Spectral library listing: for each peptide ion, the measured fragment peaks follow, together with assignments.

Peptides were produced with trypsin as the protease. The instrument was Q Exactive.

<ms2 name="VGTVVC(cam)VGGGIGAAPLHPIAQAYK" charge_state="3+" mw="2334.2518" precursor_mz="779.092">
<mz_values>110.072 117.102 129.102 130.086 133.043 136.076 143.118 147.113 155.118 157.098 159.076 169.097 171.149 173.129 183.149 199.144 200.103 201.123 211.144 232.112 240.134 257.160 258.144 260.107 268.164 271.140 282.181 285.156 285.191 310.178 311.208 317.128 329.218 339.203 348.203 356.229 357.212 359.175 381.214 385.219 408.223 410.239 413.214 423.271 425.239 443.854 466.241 481.276 509.272 516.259 547.297 580.311 623.376 644.340 757.438 790.447 828.471 831.436 909.486 927.497 1137.640 1208.670 1336.721 1620.873</mz_values>
<intensity_values>31 8 23 10 15 14 6 18 9 14 5 6 6 12 8 6 4 10 12 37 75 11 46 27 9 8 6 6 4 14 28 11 15 36 14 6 21 7 14 9 7 8 4 13 4 4 4 13 4 8 9 15 4 7 4 100 16 4 4 18 81 14 38 10</intensity_values>
<ann>"Imm-H" "" "a2" "y1-NH3" "Imm-C(cam)" "Imm-Y" "" "y1" "" "b2" "int(GT)" "int(AP)" "int(VV-CO)" "int(TV-CO)" "int(PL-CO)" "int(VV)" "int(AQ)" "int(TV)" "int(PL)" "int(VC(cam)-CO)" "b3-H2O" "" "b3" "int(VC(cam))" "" "int(AQA)" "int(APL)" "int(GGGI)" "" "y2" "" "int(C(cam)VG)" "a4" "b4-H2O" "int(PLH)" "" "b4" "int(VVC(cam))" "y3" "" "" "int(PIAQ)" "" "" "" "" "" "int(PIAQA)" "y4" "" "" "y5" "" "int(PIAQAY)" "" "y7" "" "" "" "y8" "y10" "y11" "y13" "y17"</ann>
</ms2>
Conf.: 99%

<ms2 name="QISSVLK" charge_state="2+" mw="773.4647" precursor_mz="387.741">
<mz_values>101.072 115.087 116.071 120.081 129.066 129.103 130.087 136.076 143.118 147.077 147.113 152.108 157.061 158.093 159.113 169.134 171.113 175.072 175.119 185.165 187.109 187.144 196.145 197.129 214.155 215.140 223.167 224.140 225.124 232.140 242.187 254.151 256.130 259.140 260.197 272.161 274.140 276.168 285.010 311.172 312.156 339.239 355.070 356.157 359.267 362.183 363.166 374.169 380.194 381.185 391.195 398.204 402.245 446.298 469.279 479.262 497.273 504.280 531.289 533.332 604.344 605.328 714.313 756.463</mz_values>
<intensity_values>5 2 2 6 23 27 24 4 70 3 29 2 3 5 3 6 11 4 15 2 3 21 21 50 11 2 2 7 5 5 3 4 19 6 24 2 12 100 2 4 2 4 2 3 5 2 5 6 10 3 24 13 2 7 7 10 8 6 5 24 2 10 5 5</intensity_values>
<ann>"a1" "" "" "" "" "y1-H2O" "y1-NH3" "" "" "" "y1" "" "" "" "" "" "" "" "" "" "" "" "" "" "a2" "y4-NH3++" "" "b2-H2O" "b2-NH3" "" "y2-H2O" "" "int(SSV-H2O)" "" "y2" "" "int(SSV)" "" "" "b3-H2O" "b3-NH3" "" "" "" "y3" "" "" "" "" "" "" "b4-H2O" "" "y4" "" "" "b5-H2O" "" "" "y5" "" "" "" ""</ann>
</ms2>
Conf.: 99%